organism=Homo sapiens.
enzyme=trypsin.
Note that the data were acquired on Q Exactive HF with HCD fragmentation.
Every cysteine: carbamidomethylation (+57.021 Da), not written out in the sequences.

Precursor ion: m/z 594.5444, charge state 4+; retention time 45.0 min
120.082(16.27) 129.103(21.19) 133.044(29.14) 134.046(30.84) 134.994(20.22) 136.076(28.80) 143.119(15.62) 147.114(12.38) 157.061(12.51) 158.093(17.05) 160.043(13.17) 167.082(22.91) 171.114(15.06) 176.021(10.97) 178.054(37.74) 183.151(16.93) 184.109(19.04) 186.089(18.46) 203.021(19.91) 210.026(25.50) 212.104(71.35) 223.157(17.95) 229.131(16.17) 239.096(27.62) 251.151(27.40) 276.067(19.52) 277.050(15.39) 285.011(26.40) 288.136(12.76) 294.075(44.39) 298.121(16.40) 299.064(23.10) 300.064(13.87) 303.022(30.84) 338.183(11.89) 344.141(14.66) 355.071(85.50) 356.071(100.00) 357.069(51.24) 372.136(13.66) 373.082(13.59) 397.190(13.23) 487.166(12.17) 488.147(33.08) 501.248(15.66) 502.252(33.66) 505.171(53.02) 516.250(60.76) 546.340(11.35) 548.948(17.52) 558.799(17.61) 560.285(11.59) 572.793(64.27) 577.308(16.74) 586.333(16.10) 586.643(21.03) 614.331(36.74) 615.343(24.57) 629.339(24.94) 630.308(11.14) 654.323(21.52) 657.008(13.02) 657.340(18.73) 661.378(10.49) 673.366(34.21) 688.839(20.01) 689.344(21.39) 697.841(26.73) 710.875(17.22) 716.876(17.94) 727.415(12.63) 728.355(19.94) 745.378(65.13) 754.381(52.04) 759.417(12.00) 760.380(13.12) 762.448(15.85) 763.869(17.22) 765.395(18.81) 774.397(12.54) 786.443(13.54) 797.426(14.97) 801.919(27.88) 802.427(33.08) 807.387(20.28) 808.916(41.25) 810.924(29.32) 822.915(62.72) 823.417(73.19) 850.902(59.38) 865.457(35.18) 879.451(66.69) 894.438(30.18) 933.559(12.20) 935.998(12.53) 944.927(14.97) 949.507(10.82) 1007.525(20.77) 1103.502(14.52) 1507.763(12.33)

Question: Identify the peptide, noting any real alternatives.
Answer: LPDERGPLEHLYSLHIPNCD
Chance of being right: 0.99
Next best: none close

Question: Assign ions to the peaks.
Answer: b15++ = 879.451 | b13-H2O++ = 745.378 | b10++ = 572.793 | y4 = 505.171 | b13++ = 754.381 | y2 = 294.075 | y4-NH3 = 488.147 | b14-NH3++ = 802.427 | y1 = 134.046 | b14++ = 810.924 | immonium C(cam) = 133.044 | immonium Y = 136.076 | b14-H2O++ = 801.919 | b11++ = 629.339 | b15+++ = 586.643 | b9 = 1007.525 | y2-H2O = 276.067 | b7 = 765.395 | b12++ = 710.875 | a2 = 183.151 | HLYS internal = 501.248 | PNC internal = 372.136 | b16++ = 935.998 | b13 = 1507.763 | y4-H2O = 487.166 | SLH internal = 338.183